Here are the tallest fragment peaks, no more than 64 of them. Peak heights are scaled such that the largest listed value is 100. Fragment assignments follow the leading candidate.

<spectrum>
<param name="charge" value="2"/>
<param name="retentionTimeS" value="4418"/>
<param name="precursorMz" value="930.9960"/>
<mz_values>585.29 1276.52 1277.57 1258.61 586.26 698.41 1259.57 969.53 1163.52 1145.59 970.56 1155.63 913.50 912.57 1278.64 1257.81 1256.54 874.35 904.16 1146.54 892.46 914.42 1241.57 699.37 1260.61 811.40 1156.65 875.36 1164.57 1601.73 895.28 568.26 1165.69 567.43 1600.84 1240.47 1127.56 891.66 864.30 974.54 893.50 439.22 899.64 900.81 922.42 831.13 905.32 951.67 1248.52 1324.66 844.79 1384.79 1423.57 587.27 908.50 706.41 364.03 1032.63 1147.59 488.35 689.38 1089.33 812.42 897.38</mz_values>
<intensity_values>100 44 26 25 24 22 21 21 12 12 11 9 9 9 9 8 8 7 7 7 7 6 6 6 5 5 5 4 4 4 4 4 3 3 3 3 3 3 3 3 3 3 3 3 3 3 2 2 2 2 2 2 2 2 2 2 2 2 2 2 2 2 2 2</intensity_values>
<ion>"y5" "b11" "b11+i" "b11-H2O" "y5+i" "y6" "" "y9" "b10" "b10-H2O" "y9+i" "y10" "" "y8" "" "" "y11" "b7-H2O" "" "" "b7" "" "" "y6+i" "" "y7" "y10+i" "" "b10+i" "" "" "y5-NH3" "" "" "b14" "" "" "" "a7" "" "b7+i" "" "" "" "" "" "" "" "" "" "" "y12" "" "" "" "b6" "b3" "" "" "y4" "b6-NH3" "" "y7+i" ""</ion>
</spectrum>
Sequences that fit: {"AEYLQTWGTLIPNINK": 0.99}
Elemental formula: C86H133N21O25; Calculated monoisotopic mass: 1859.9781 Da; Error: -0.4 ppm; Matched intensity: 72%; Cleavages seen: 11 of 15; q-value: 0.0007; Precursor neutral mass: 1859.977 Da; Residues the ladder does not order: A1-Y3, N13-I14, N15-K16

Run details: Proteins were digested with trypsin. Which instrument and fragmentation? LTQ Orbitrap Velos and CID. Fragments were measured at unit resolution, so match them within 0.5 m/z.